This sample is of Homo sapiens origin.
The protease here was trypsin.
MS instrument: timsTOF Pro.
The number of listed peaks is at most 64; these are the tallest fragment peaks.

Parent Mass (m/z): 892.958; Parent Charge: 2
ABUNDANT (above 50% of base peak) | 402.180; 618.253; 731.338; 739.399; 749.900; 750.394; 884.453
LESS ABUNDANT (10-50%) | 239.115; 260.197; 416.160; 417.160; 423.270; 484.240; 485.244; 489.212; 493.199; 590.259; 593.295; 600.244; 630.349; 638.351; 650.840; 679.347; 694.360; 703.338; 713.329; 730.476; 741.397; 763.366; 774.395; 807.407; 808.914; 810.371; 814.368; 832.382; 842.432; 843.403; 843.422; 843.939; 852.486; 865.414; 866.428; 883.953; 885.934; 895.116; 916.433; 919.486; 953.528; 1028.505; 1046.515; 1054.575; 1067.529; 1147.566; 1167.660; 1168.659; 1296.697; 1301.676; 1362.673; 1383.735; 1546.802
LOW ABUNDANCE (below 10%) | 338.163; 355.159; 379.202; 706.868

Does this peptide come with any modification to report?
No, there is none to report.

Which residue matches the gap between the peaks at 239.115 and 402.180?
Taking the difference yields 163.065, in agreement with tyrosine (Y), residue mass 163.063.

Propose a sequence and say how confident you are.
1. THYSELTTLTSQYIK	confident

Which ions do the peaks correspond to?
b2 239.12, y2 260.20, b3 402.18, b4 489.21, a5 590.26, b5-H2O 600.24, b5 618.25, y5 638.35, a6 703.34, b6-H2O 713.33, b6 731.34, y6 739.40, b13²⁺ 763.37, b7-H2O 814.37, b7 832.38, y14²⁺ 842.43, y7 852.49, precursor-H2O²⁺ 883.95, precursor-NH3²⁺ 884.45, y8 953.53, b9-H2O 1028.51, b9 1046.52, y9 1054.58, b10 1147.57, y10 1167.66, y11 1296.70, b12 1362.67, y12 1383.74, y13 1546.80

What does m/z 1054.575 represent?
The peak at m/z 1054.575 is the ion y9, which here means the last 9 residues (TTLTSQYIK), charge 1+.